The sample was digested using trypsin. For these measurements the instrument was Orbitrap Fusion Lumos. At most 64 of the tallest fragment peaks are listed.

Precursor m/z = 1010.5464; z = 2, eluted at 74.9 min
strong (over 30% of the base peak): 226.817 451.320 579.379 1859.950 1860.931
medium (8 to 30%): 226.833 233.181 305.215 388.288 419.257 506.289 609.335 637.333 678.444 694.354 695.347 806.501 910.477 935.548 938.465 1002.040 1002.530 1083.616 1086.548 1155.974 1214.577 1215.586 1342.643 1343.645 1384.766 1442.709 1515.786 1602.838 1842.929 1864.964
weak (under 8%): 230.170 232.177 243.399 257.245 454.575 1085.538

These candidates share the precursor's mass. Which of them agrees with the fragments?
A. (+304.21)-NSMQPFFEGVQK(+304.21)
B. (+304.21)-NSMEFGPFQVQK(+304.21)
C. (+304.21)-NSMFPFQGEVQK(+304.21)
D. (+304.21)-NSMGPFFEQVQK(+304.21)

D.

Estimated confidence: 0.99
Identified fragments:
- 305.215: tag ion
- 419.257: b1
- 451.320: y1
- 506.289: b2
- 579.379: y2
- 609.335: a3
- 637.333: b3
- 678.444: y3
- 694.354: b4
- 806.501: y4
- 910.477: a6
- 935.548: y5
- 938.465: b6
- 1002.040: prec-17^2+
- 1085.538: b7
- 1214.577: b8
- 1342.643: b9